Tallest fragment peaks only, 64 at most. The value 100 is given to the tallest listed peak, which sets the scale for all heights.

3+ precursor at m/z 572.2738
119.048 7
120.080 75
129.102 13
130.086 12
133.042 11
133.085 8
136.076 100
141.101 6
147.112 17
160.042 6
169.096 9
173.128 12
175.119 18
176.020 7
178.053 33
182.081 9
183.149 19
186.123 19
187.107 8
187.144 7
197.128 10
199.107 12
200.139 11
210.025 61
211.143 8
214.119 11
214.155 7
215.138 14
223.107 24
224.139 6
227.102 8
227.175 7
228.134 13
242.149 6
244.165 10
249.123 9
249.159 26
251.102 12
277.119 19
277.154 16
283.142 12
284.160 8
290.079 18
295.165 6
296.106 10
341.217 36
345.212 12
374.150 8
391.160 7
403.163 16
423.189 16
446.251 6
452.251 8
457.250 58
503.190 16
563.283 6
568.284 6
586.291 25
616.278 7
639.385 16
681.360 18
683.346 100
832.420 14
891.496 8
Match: NVC[Carbamidomethyl]EILTSDPEGGPAR, probability 99%
Theoretical neutral mass: 1713.7992 Da; Share of listed intensity explained: 26%; Bonds covered: 8 of 15; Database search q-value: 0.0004; Protein: Ropporin-1-like protein (Ropn1l, Q9EQ00); Organism: Mus musculus; Measured neutral mass: 1713.800 Da
Peaks accounted for:
119.048 7 none
120.080 75 none
129.102 13 none
130.086 12 none
133.042 11 immonium C(cam)
133.085 8 none
136.076 100 none
141.101 6 none
147.112 17 none
160.042 6 none
169.096 9 none
173.128 12 none
175.119 18 y(1)+
176.020 7 none
178.053 33 none
182.081 9 none
183.149 19 none
186.123 19 a(2)+
187.107 8 none
187.144 7 none
197.128 10 none
199.107 12 none
200.139 11 none
210.025 61 none
211.143 8 none
214.119 11 b(2)+
214.155 7 none
215.138 14 none
223.107 24 none
224.139 6 none
227.102 8 none
227.175 7 none
228.134 13 none
242.149 6 none
244.165 10 none
249.123 9 none
249.159 26 none
251.102 12 none
277.119 19 none
277.154 16 none
283.142 12 none
284.160 8 none
290.079 18 none
295.165 6 none
296.106 10 none
341.217 36 none
345.212 12 none
374.150 8 b(3)+
391.160 7 none
403.163 16 internal C[Carbamidomethyl]EI
423.189 16 none
446.251 6 none
452.251 8 none
457.250 58 y(5)+
503.190 16 b(4)+
563.283 6 none
568.284 6 y(6)-H2O+
586.291 25 y(6)+
616.278 7 b(5)+
639.385 16 none
681.360 18 none
683.346 100 y(7)+
832.420 14 none
891.496 8 none

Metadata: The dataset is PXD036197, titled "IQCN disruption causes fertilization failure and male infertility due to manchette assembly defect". The sample originates from Mus musculus. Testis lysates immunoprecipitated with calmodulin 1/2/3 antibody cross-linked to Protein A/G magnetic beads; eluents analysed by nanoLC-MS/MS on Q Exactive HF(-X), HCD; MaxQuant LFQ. Conditions of this sample: strain: C57BL/6J; material: testis; time: 8 weeks of age; extract: calmodulin immunoprecipitation eluate. The digesting enzyme was trypsin. Instrument | Q Exactive HF. The peak lists were processed by MaxQuant, which moves fragments of known charge to their 1+ m/z.